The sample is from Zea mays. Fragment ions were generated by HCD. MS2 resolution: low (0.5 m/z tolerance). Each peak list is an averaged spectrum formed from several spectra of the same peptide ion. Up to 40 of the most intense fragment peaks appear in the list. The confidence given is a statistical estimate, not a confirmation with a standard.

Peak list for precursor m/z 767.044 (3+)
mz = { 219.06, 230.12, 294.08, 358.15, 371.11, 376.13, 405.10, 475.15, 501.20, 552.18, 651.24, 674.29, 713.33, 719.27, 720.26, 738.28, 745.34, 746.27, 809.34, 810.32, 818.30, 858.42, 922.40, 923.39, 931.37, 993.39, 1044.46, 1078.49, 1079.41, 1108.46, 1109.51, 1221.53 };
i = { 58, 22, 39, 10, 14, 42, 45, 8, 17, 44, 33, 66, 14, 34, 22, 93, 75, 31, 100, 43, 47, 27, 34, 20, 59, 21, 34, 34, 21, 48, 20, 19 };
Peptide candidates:
* AFADAGADVLFIDALASVEEM(ox)K (confidence 0.99)
Molecular formula: C102H159N23O35S
Monoisotopic mass: 2298.1090 Da
Explained intensity: 68%
Order not shown by the fragments: A1-F2, A3-D4, A5-D8, M21-K22
Annotation:
b(2): 219.06
y(2): 294.08
b(4): 405.10
y(4): 552.18
y(5): 651.24
b(8): 719.27
y(6): 738.28
y(7): 809.34
y(7) iso1: 810.32
b(9): 818.30
y(8): 922.40
y(8) iso1: 923.39
b(10): 931.37
y(9): 993.39
b(11): 1078.49
b(11) iso1: 1079.41
y(10): 1108.46
y(10) iso1: 1109.51
y(11): 1221.53